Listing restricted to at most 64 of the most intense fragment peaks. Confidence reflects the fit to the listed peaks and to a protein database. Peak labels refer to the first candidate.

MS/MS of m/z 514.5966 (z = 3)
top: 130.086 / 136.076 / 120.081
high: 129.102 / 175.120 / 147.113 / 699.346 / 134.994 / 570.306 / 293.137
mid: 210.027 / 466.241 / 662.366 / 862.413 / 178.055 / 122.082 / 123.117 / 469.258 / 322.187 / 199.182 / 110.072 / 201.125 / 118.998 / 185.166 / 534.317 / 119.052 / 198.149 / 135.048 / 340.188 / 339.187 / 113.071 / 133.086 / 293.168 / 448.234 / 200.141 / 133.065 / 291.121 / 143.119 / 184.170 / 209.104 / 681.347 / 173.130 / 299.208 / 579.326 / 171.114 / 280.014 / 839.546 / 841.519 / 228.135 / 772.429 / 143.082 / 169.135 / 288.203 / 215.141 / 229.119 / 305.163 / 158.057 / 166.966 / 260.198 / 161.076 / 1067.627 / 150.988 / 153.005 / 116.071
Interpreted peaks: 110.07 immonium H, 120.08 immonium F, 136.08 immonium Y, 175.12 y1, 209.10 b2, 305.16 y2-NH3, 322.19 y2, 448.23 b5-H2O, 466.24 b5, 469.26 y3, 570.31 y4, 579.33 b6, 662.37 b7-H2O, 681.35 y5-H2O, 699.35 y5, 862.41 y6
Possible identities:
1. AHGSILTYETFFR, confident
Calculated monoisotopic mass: 1540.7674 Da; Matched intensity: 38%; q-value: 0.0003; Protein: tRNA:m(4)X modification enzyme TRM13 (TRM13, Q12383); Position in protein: 372-384; Organism: Saccharomyces cerevisiae; Order taken from the database: A1-H2, G3-I5

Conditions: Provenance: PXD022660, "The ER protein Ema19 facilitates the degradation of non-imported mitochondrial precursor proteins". The study's record names Chlamydomonas reinhardtii and Saccharomyces cerevisiae. Sample conditions: material: cell lysate; medium: full medium with 2% glucose; extract: GFP-Trap co-immunoprecipitation, on-bead tryptic digest. Proteolysis was carried out with trypsin. What were the spectra measured on? Q Exactive HF. The software merged each recognised isotope cluster into one peak at charge 1.